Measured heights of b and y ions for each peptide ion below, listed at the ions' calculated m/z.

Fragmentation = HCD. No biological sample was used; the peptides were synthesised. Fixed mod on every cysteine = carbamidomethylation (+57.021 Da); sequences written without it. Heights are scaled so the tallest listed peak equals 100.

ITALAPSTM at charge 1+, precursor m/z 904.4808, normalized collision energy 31
m/z 150.058, Int. 3.00 [y1]
m/z 215.139, Int. 4.00 [b2]
m/z 251.106, Int. 20.00 [y2]
m/z 286.176, Int. 34.01 [b3]
m/z 338.138, Int. 6.00 [y3]
m/z 399.260, Int. 12.00 [b4]
m/z 435.191, Int. 100.00 [y4]
m/z 470.297, Int. 11.00 [b5]
m/z 506.228, Int. 21.00 [y5]

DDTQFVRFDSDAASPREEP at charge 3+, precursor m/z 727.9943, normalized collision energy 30
m/z 116.071, Int. 37.01 [y1]
m/z 231.061, Int. 30.00 [b2]
m/z 314.158, Int. 8.00 [y5++]
m/z 332.109, Int. 16.00 [b3]
m/z 357.674, Int. 5.00 [y6++]
m/z 460.167, Int. 14.00 [b4]
m/z 530.257, Int. 21.00 [y4]
m/z 607.236, Int. 10.00 [b5]
m/z 627.310, Int. 50.98 [y5]
m/z 663.784, Int. 5.00 [b11++]
m/z 706.304, Int. 9.00 [b6]
m/z 714.342, Int. 64.01 [y6]
m/z 738.839, Int. 23.00 [y13++]
m/z 785.379, Int. 60.99 [y7]
m/z 788.374, Int. 21.00 [y14++]
m/z 856.416, Int. 24.00 [y8]
m/z 861.908, Int. 40.99 [y15++]
m/z 862.405, Int. 100.00 [b7]
m/z 925.937, Int. 6.00 [y16++]
m/z 971.443, Int. 10.00 [y9]
m/z 976.461, Int. 7.00 [y17++]
m/z 1033.956, Int. 18.99 [b18++]
m/z 1058.475, Int. 9.00 [y10]
m/z 1326.560, Int. 12.00 [b11]
m/z 1397.597, Int. 6.00 [b12]

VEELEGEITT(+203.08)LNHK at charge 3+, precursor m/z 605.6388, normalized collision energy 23
m/z 147.113, Int. 3.00 [y1]
m/z 229.118, Int. 100.00 [b2]
m/z 284.172, Int. 6.00 [y2]
m/z 358.161, Int. 37.01 [b3]
m/z 398.215, Int. 9.00 [y3]
m/z 471.245, Int. 16.00 [b4]
m/z 511.299, Int. 5.00 [y4]
m/z 515.282, Int. 2.00 [y7++]
m/z 600.288, Int. 16.00 [b5]
m/z 608.314, Int. 8.00 [y9++]
m/z 657.309, Int. 4.00 [b6]
m/z 672.836, Int. 13.00 [y10++]
m/z 729.378, Int. 17.00 [y11++]
m/z 786.352, Int. 11.00 [b7]
m/z 793.899, Int. 77.98 [y12++]
m/z 815.426, Int. 2.00 [y5]
m/z 858.420, Int. 23.00 [y13++]
m/z 899.436, Int. 6.00 [b8]
m/z 916.473, Int. 5.00 [y6]
m/z 1000.483, Int. 2.00 [b9]
m/z 1029.557, Int. 2.00 [y7]
m/z 1215.622, Int. 2.00 [y9]

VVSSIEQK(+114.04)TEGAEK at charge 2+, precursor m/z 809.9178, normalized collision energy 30
m/z 147.113, Int. 11.00 [y1]
m/z 199.144, Int. 50.00 [b2]
m/z 276.155, Int. 13.00 [y2]
m/z 286.176, Int. 12.00 [b3]
m/z 347.193, Int. 7.00 [y3]
m/z 373.208, Int. 10.00 [b4]
m/z 404.214, Int. 26.00 [y4]
m/z 502.754, Int. 8.00 [y8++]
m/z 533.257, Int. 21.00 [y5]
m/z 567.275, Int. 12.00 [y9++]
m/z 615.335, Int. 8.00 [b6]
m/z 623.817, Int. 12.00 [y10++]
m/z 634.304, Int. 42.99 [y6]
m/z 667.333, Int. 16.00 [y11++]
m/z 710.849, Int. 81.01 [y12++]
m/z 760.384, Int. 11.00 [y13++]
m/z 876.442, Int. 38.99 [y7]
m/z 1004.501, Int. 40.99 [y8]
m/z 1133.543, Int. 100.00 [y9]
m/z 1246.627, Int. 15.00 [y10]
m/z 1333.659, Int. 17.00 [y11]
m/z 1420.691, Int. 58.98 [y12]

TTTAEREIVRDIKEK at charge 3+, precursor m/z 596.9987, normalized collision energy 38
m/z 147.113, Int. 91.41 [y1]
m/z 203.103, Int. 34.28 [b2]
m/z 276.155, Int. 34.28 [y2]
m/z 404.250, Int. 11.43 [y3]
m/z 500.811, Int. 2.86 [y8++]
m/z 517.334, Int. 11.43 [y4]
m/z 579.317, Int. 22.85 [b10++]
m/z 632.361, Int. 5.71 [y5]
m/z 636.831, Int. 79.98 [b11++]
m/z 643.383, Int. 11.43 [y10++]
m/z 660.331, Int. 5.71 [b6]
m/z 693.373, Int. 8.57 [b12++]
m/z 707.904, Int. 8.57 [y11++]
m/z 743.423, Int. 14.28 [y12++]
m/z 757.420, Int. 100.00 [b13++]
m/z 789.374, Int. 8.57 [b7]
m/z 793.947, Int. 57.13 [y13++]
m/z 821.942, Int. 37.13 [b14++]
m/z 844.471, Int. 34.28 [y14++]
m/z 902.458, Int. 5.71 [b8]

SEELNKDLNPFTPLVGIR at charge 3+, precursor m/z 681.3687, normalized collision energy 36
m/z 175.119, Int. 10.00 [y1]
m/z 217.082, Int. 28.00 [b2]
m/z 288.203, Int. 2.00 [y2]
m/z 327.719, Int. 10.00 [y6++]
m/z 345.224, Int. 9.00 [y3]
m/z 346.124, Int. 17.00 [b3]
m/z 378.242, Int. 1.00 [y7++]
m/z 408.690, Int. 1.00 [b7++]
m/z 444.293, Int. 18.01 [y4]
m/z 459.209, Int. 3.00 [b4]
m/z 500.303, Int. 1.00 [y9++]
m/z 522.254, Int. 1.00 [b9++]
m/z 557.377, Int. 12.00 [y5]
m/z 570.780, Int. 1.00 [b10++]
m/z 573.251, Int. 3.00 [b5]
m/z 654.430, Int. 100.00 [y6]
m/z 701.346, Int. 2.00 [b6]
m/z 755.477, Int. 41.99 [y7]
m/z 816.373, Int. 11.00 [b7]
m/z 902.546, Int. 12.00 [y8]
m/z 929.457, Int. 8.00 [b8]
m/z 999.599, Int. 25.00 [y9]
m/z 1043.500, Int. 18.01 [b9]
m/z 1113.641, Int. 3.00 [y10]
m/z 1226.726, Int. 1.00 [y11]
m/z 1341.753, Int. 1.00 [y12]

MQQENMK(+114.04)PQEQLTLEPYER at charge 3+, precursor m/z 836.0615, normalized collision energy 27
m/z 175.119, Int. 8.00 [y1]
m/z 260.106, Int. 35.01 [b2]
m/z 388.165, Int. 13.00 [b3]
m/z 517.208, Int. 6.00 [b4]
m/z 564.278, Int. 73.00 [y4]
m/z 631.250, Int. 7.00 [b5]
m/z 679.795, Int. 5.00 [b10++]
m/z 693.320, Int. 47.00 [y5]
m/z 751.878, Int. 49.00 [y12++]
m/z 762.291, Int. 17.00 [b6]
m/z 800.366, Int. 4.00 [b12++]
m/z 806.404, Int. 45.00 [y6]
m/z 872.947, Int. 17.00 [y13++]
m/z 907.452, Int. 100.00 [y7]
m/z 938.467, Int. 5.00 [y14++]
m/z 995.489, Int. 3.00 [y15++]
m/z 1004.429, Int. 31.01 [b7]
m/z 1020.536, Int. 46.00 [y8]
m/z 1124.039, Int. 6.00 [y17++]
m/z 1148.595, Int. 24.00 [y9]
m/z 1229.540, Int. 4.00 [b9]
m/z 1277.637, Int. 18.01 [y10]
m/z 1358.583, Int. 4.00 [b10]
m/z 1502.749, Int. 40.99 [y12]